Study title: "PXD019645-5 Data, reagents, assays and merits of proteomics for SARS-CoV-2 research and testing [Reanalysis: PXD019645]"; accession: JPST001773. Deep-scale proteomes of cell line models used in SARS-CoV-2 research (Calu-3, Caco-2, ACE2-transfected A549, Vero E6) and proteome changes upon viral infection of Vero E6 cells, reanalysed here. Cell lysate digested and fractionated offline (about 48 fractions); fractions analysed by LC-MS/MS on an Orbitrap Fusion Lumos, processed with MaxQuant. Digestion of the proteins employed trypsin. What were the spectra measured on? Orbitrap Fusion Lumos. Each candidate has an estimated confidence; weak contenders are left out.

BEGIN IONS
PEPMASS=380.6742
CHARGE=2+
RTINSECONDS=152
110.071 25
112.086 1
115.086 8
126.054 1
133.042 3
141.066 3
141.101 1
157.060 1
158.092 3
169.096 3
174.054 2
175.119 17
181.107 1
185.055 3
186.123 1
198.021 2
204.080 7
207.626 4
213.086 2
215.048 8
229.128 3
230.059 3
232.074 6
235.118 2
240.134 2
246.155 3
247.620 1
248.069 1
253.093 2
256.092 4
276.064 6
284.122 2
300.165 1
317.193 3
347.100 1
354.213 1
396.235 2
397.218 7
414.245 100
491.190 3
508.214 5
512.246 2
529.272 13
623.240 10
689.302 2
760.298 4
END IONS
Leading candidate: AC(+57.02)DPAAR
Est. probability: 0.99
Modifications: carbamidomethylation on C2; Chemical formula: C29H49N11O11S; Theoretical neutral mass: 759.3334 Da; Precursor mass error: +0.6 ppm; Backbone bonds with an ion: 6 of 6; Precursor neutral mass: 759.334 Da; Order not fixed by the main ion series: none
Interpreted peaks: 175.119 -> y1 +R, 246.155 -> y2 +A, 317.193 -> y3 +A, 414.245 -> y4 +P, 207.626 -> y4^2+, 529.272 -> y5 +D, 689.302 -> y6 +C(+57.02), 232.074 -> b2 +AC(+57.02), 347.100 -> b3 +D, 158.092 -> y1-NH3, 229.128 -> y2-NH3, 300.165 -> y3-NH3, 396.235 -> y4-H2O, 397.218 -> y4-NH3, 512.246 -> y5-NH3, 204.080 -> a2, 141.101 -> internal-PA-CO, 169.096 -> internal-PA, 213.086 -> internal-DP, 240.134 -> internal-PAA, 248.069 -> internal-C(+57.02)D-CO, 276.064 -> internal-C(+57.02)D, 284.122 -> internal-DPA, 112.086 -> R-NH3 immonium, 133.042 -> C(cam) immonium